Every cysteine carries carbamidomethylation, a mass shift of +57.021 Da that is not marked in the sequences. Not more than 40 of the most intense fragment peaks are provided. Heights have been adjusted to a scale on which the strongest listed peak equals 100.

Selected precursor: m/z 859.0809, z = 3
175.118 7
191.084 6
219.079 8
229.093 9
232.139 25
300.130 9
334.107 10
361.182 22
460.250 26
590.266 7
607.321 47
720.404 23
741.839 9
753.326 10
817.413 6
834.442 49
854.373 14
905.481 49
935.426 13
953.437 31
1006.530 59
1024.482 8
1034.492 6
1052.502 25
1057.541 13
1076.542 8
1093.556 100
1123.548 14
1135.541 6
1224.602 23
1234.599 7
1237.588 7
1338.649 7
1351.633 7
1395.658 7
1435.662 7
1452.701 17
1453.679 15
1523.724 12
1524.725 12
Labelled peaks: 175.118 [y1 +R]; 232.139 [y2 +G]; 361.182 [y3 +E]; 460.250 [y4 +V]; 607.321 [y5 +F]; 720.404 [y6 +L]; 834.442 [y7 +N]; 905.481 [y8 +A]; 1006.530 [y9 +T]; 1093.556 [y10 +S]; 1224.602 [y11 +M]; 1338.649 [y12 +N]; 1395.658 [y13 +G]; 1452.701 [y14 +G]; 1523.724 [y15 +A]; 1057.541 [y20 2+]; 219.079 [b2 +MS]; 334.107 [b3 +D]; 590.266 [b6 +AGK]; 753.326 [b7 +Y]; 854.373 [b8 +T]; 953.437 [b9 +V]; 1052.502 [b10 +V]; 1123.548 [b11 +A]; 1237.588 [b13 +GG]; 1351.633 [b14 +N]; 741.839 [b15 2+ +M]; 817.413 [y7-NH3]; 1076.542 [y10-NH3]; 1435.662 [y14-NH3]; 935.426 [b9-H2O]; 1034.492 [b10-H2O]; 191.084 [a2]; 229.093 [int. GGN]; 300.130 [int. AGGN]; 1524.725 [y15 iso1]
Hits: {"MSDAGKYTVVAGGNMSTANLFVEGR": "almost certain, 99%"}
Modifications: none
Theoretical neutral mass: 2574.2207 Da
Precursor error: +0.1 ppm
Explained intensity: 95%
Cleavages seen: 22 of 24
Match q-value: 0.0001
Source protein: Titin (Ttn, A2ASS6)
Organism: Mus musculus

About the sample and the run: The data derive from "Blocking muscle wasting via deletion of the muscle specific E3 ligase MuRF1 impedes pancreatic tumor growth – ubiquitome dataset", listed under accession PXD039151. The sample comes from Mus musculus. Sample conditions: material: tibialis anterior muscle (pooled); extract: diGly (K-ε-GG) ubiquitin remnant peptide enrichment. Cleaved with trypsin. The peptide ions were fragmented by HCD; the mass spectrometer was Orbitrap Fusion Lumos.